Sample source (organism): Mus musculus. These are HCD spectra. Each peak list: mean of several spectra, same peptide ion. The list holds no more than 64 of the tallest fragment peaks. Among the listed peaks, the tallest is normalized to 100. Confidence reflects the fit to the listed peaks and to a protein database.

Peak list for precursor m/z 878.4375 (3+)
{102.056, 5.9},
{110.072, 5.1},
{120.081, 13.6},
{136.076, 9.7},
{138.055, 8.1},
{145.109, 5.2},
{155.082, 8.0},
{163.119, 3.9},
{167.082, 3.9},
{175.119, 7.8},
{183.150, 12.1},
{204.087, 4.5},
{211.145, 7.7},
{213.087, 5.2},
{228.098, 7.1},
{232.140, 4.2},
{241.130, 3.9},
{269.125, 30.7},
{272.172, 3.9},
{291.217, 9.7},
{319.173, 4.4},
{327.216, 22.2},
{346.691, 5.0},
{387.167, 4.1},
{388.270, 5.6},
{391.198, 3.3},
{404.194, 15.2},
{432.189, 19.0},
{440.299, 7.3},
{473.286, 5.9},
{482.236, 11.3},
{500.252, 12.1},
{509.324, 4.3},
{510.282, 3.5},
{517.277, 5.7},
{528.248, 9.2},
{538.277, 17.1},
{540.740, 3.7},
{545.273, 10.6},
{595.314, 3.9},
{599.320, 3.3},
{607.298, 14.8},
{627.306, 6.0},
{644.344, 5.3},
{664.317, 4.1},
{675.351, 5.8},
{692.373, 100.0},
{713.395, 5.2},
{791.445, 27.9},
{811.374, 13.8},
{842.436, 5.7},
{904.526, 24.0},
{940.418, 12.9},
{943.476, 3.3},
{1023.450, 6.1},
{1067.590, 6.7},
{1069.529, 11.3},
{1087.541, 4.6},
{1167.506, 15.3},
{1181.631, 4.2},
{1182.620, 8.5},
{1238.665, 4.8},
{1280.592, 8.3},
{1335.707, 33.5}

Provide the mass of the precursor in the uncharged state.
A neutral mass of 2632.291 Da follows from (m/z − 1.00728) × 3.

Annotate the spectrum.
102.056 is Imm-E, 136.076 is Imm-Y, 145.109 is cleaved tag, 155.082 is internal PG, 175.119 is y_1, 183.150 is internal LP-CO, 211.145 is internal LP, 232.140 is y_2, 269.125 is internal PGN, 319.173 is y_3, 327.216 is b_2-H3PO4, 346.691 is y_6^2+, 391.198 is internal NYL, 432.189 is internal PGNY, 440.299 is b_3-H3PO4, 482.236 is y_4, 510.282 is a_3, 538.277 is b_3, 545.273 is internal PGNYL, 607.298 is b_4-H2O, 644.344 is internal PGNYLV, 664.317 is b_5-H2O, 675.351 is y_6-NH3, 692.373 is y_6, 713.395 is b_6-H3PO4, 791.445 is y_7, 811.374 is b_6, 842.436 is b_7-H3PO4, 904.526 is y_8, 940.418 is b_7, 1023.450 is b_8-H2O, 1067.590 is y_9, 1087.541 is b_10-H3PO4, 1167.506 is b_10-H2O, 1181.631 is y_10, 1238.665 is y_11, 1280.592 is b_11-H2O, 1335.707 is y_12

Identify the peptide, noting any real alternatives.
#1 (itraq4)-S(ph)LLSGEETGSLPGNYLVPIYSGR	0.99

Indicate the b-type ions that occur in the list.
b3, b6 and b7.

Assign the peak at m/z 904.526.
That peak, m/z 904.526, is y_8: the last 8 residues (LVPIYSGR), charge 1+.

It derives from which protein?
Myomesin-1 (Myom1, Q62234), residues 133 to 155.